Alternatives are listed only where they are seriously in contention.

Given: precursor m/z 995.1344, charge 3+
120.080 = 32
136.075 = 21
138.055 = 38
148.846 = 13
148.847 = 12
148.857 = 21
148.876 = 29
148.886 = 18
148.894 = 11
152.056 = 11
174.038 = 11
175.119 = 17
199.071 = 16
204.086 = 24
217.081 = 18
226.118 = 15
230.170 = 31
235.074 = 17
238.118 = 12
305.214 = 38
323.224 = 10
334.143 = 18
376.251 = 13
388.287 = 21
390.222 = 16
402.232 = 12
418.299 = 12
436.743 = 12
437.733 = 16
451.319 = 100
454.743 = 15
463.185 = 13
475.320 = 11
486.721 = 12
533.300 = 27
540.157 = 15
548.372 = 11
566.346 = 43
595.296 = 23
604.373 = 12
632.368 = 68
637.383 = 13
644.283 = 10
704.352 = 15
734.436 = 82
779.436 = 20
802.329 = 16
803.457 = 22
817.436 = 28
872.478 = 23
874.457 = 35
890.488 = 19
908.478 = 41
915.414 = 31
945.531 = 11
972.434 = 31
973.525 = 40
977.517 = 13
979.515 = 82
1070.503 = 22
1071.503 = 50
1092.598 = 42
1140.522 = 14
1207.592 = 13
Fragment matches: 451.319 -> y1 | 734.436 -> y4 | 1071.503 -> b8 | 566.346 -> y2 | 973.525 -> b8-H3PO4 | 305.214 -> intact tag | 874.457 -> b7-H3PO4 | 915.414 -> b6 | 972.434 -> b7 | 817.436 -> b6-H3PO4 | 803.457 -> y5-H3PO4 | 136.075 -> immonium Y | 890.488 -> y6-H3PO4 | 334.143 -> VSM[Oxidation] internal | 802.329 -> b5 | 704.352 -> b5-H3PO4 | 1140.522 -> b9-H2O | 1207.592 -> b10-H3PO4 | 637.383 -> y3 | 977.517 -> y7-H3PO4 | 463.185 -> SM[Oxidation]VE internal | 402.232 -> y5-H3PO4^2
Leading candidate: [TMTpro]-SES[Phospho]GGLGVSM[Oxidation]VEYVLSSS[Phospho]PADK[TMTpro]
Estimated confidence: uncertain
Other candidates: [TMTpro]-S[Phospho]ESGGLGVSM[Oxidation]VEYVLSSS[Phospho]PADK[TMTpro] (outside chance)
The doubt is over which residue is modified.
Protein match: Pumilio homolog 2 (Pum2, Q80U58)
Position in protein: 85-106
Taxon: Mus musculus
Observed mass: 2982.381 Da

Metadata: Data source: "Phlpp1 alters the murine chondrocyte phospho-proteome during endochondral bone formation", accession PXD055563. The sample under study is from Mus musculus. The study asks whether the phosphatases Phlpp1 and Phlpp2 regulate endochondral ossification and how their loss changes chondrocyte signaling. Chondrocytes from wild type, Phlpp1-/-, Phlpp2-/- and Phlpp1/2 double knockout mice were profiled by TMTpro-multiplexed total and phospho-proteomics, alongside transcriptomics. Sample details: material: chondrocytes; extract: phosphopeptide enriched (Fe-NTA); fraction: 02. Enzyme used for proteolysis: trypsin. Mass spectrometer used: Orbitrap Fusion Lumos.